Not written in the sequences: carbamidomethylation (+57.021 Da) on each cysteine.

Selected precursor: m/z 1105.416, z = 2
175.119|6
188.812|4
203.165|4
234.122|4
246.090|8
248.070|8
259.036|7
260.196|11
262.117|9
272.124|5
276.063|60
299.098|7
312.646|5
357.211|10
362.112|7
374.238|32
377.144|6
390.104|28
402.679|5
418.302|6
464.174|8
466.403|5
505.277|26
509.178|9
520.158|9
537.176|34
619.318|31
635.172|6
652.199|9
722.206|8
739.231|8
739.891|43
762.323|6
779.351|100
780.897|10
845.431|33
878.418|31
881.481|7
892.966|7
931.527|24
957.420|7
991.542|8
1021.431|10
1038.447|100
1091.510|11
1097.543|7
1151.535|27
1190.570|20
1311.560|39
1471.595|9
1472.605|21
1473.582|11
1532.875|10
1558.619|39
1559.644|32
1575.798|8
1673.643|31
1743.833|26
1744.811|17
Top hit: DCNFDSCCICVCNMNIK 99%
PTMs: only the fixed ones
Calculated mass: 2208.8189 Da
Matched intensity: 66%
Source protein: Mediator of RNA polymerase II transcription subunit 13 (MED13, Q9UHV7)
Neutral mass: 2208.817 Da
Residues whose order the peaks leave open: D1-C2, I16-K17
Assignments: 234.122 [NF-CO internal]; 246.090 [NM internal]; 248.070 [a2+]; 260.196 [y2+]; 262.117 [NF internal]; 276.063 [b2+]; 357.211 [y3-NH3+]; 362.112 [a3+]; 374.238 [y3+]; 377.144 [NFD internal]; 390.104 [b3+]; 464.174 [NFDS internal]; 505.277 [y4+]; 509.178 [a4+]; 520.158 [CNMN internal]; 537.176 [b4+]; 619.318 [y5+]; 635.172 [b5-NH3+]; 652.199 [b5+]; 722.206 [b6-NH3+]; 739.231 [b6+]; 762.323 [y6-NH3+]; 779.351 [y6+]; 878.418 [y7+]; 1038.447 [y8+]; 1151.535 [y9+]; 1311.560 [y10+]; 1471.595 [y11+]; 1558.619 [y12+]; 1673.643 [y13+]

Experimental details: Species: Homo sapiens. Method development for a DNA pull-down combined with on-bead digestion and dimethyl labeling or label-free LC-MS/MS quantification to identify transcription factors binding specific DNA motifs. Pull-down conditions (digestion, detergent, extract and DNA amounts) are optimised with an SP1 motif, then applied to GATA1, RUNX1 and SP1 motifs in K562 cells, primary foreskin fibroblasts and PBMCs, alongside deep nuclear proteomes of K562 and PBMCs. Conditions of this sample: strain: K562; treatment: none (nuclear proteome); extract: nuclear extract, FASP digest; method: label-free, SAX fractionation; fraction: SAX pH 8. For digestion, trypsin was used. Fragmentation method: HCD.